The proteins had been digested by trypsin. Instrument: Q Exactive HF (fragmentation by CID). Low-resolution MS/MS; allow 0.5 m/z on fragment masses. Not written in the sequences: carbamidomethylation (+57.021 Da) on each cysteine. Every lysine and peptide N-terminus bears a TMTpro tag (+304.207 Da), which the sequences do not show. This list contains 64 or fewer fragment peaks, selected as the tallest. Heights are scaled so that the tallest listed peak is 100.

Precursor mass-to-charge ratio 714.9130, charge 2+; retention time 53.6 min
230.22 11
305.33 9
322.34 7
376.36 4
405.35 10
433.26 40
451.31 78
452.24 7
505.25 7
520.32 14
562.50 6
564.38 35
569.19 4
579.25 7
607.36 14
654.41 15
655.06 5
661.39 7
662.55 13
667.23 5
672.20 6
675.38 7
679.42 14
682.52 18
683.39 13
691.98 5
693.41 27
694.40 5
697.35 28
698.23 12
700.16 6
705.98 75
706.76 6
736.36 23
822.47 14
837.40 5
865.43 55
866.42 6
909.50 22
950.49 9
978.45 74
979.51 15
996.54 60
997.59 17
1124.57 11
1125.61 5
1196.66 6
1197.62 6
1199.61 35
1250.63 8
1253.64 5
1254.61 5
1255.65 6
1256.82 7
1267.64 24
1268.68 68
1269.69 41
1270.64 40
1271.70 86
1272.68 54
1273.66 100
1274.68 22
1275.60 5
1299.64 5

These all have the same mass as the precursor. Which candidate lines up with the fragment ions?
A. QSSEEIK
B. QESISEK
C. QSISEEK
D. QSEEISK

Candidate A, QSSEEIK. Matching b and y ions: 12 for A, 6 for B, 6 for C and 6 for D.

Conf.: confident, 99%
Peak identities: 405.35 a1; 433.26 b1; 451.31 y1; 452.24 y1 13C; 520.32 b2; 564.38 y2; 579.25 a3; 607.36 b3; 675.38 y3-H2O; 693.41 y3; 694.40 y3 13C; 705.98 precursor-H2O(2+); 736.36 b4; 822.47 y4; 837.40 a5; 865.43 b5; 866.42 b5 13C; 909.50 y5; 950.49 a6; 978.45 b6; 996.54 y6; 997.59 y6 13C